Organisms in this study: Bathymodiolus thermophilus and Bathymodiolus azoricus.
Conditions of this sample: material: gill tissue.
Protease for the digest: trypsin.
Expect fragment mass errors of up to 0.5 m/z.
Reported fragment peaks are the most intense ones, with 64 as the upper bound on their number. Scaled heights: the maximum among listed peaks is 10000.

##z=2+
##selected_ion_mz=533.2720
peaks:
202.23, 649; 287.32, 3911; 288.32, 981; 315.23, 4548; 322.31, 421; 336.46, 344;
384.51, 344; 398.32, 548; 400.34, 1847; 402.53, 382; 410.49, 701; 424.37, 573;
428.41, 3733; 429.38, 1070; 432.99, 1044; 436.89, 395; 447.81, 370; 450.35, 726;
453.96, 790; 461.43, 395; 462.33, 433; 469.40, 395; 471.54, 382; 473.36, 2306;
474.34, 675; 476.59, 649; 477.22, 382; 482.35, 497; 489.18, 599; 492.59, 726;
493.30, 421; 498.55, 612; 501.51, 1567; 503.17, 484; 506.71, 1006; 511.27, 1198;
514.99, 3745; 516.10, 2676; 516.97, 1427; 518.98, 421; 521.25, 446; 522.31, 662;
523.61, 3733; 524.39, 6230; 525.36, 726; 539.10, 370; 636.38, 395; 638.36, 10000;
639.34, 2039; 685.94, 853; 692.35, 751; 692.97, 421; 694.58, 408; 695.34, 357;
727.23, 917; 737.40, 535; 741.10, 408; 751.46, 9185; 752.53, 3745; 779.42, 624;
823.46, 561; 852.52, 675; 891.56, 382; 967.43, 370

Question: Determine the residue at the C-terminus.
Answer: R (arginine).

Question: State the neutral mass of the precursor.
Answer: 1064.529 Da = 2 × (m/z − 1.00728).

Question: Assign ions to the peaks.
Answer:
* 322.31 = y(2)+ +M[Oxidation]R
* 450.35 = y(3)+ +Q
* 638.36 = y(5)+ +TS
* 751.46 = y(6)+ +I
* 432.99 = y(7)++ +I
* 202.23 = b(3)+ +SGG
* 315.23 = b(4)+ +I
* 428.41 = b(5)+ +I
* 891.56 = b(9)+
* 511.27 = b(6)-H2O+
* 287.32 = a(4)+
* 400.34 = a(5)+
* 524.39 = p-H2O++
* 429.38 = b(5)+ isotope
* 639.34 = y(5)+ isotope
* 752.53 = y(6)+ isotope

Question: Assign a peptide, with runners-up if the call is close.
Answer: SGGIITSQM[Oxidation]R
Probability: 98%